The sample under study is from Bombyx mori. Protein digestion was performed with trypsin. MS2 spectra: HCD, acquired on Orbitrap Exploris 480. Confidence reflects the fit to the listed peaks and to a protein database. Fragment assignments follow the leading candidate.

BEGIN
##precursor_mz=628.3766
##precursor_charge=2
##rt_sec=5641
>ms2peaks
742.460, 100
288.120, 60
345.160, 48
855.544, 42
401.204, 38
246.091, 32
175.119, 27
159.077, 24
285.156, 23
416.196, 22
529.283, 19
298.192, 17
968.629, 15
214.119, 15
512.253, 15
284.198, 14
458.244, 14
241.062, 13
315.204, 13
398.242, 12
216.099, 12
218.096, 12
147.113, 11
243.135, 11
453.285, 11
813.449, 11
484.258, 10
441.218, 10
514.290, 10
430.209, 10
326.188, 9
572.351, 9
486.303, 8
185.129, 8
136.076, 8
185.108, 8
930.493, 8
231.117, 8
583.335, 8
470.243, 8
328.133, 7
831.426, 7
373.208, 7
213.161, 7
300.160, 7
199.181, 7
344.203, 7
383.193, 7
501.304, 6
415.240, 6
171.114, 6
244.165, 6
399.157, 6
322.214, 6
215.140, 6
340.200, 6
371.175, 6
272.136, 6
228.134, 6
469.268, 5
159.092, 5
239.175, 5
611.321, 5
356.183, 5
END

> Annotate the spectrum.
y1: 175.119
y5: 572.351
y7: 742.460
y8: 855.544
y9: 968.629
b2: 159.077
b3: 288.120
b4: 401.204
b5: 514.290
y2-NH3: 272.136
b4-H2O: 383.193
a4: 373.208
internal GAV: 228.134
internal IIG: 284.198
internal AVIN: 398.242

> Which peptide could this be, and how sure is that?
TGELIIGAVINR (confidence 90%)

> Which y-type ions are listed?
y1, y5, y7, y8 and y9.

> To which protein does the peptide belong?
Tetratricopeptide repeat protein 14 homolog (A0A8R2AIW7), residues 130 to 141 (other genes whose proteins hold it: 3).